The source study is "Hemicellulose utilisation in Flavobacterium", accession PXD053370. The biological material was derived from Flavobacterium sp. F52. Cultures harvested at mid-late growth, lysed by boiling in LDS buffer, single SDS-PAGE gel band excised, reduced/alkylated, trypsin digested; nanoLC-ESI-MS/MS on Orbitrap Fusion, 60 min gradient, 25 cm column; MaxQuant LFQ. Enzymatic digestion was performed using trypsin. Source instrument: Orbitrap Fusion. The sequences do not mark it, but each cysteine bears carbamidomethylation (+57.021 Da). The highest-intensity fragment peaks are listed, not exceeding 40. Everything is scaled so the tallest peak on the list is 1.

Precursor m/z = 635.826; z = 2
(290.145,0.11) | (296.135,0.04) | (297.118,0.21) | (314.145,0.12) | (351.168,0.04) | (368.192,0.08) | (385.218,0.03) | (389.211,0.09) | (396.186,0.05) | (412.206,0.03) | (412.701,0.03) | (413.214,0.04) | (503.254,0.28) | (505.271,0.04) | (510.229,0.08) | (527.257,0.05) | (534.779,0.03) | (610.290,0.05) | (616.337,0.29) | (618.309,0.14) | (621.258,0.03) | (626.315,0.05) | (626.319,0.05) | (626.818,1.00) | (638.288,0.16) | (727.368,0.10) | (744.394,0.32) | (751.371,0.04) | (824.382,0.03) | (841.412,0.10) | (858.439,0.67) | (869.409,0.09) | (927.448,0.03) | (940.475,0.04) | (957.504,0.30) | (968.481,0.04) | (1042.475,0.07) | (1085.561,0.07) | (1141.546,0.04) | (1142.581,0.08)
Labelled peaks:
y2+	290.15
b3-H2O+	296.14
b3-NH3+	297.12
b3+	314.15
a4+	385.22
y3+	389.21
b4-NH3+	396.19
b4+	413.21
y4+	503.25
b5-NH3+	510.23
b5+	527.26
y9-NH3++	534.78
y5+	616.34
precursor-H2O++	626.82
b6-NH3+	638.29
y6-NH3+	727.37
y6+	744.39
b7-NH3+	751.37
y7-NH3+	841.41
y7+	858.44
y8-NH3+	940.48
y8+	957.50
y9+	1085.56
y10+	1142.58
Hits:
1) QGQVNQLNVDR: 99%
Molecular formula: C51H87N19O19; Calculated monoisotopic mass: 1269.6426 Da; Matched intensity: 84%; Cleavages seen: 9 of 10; Observed mass: 1269.637 Da; Residues whose order the peaks leave open: D10-R11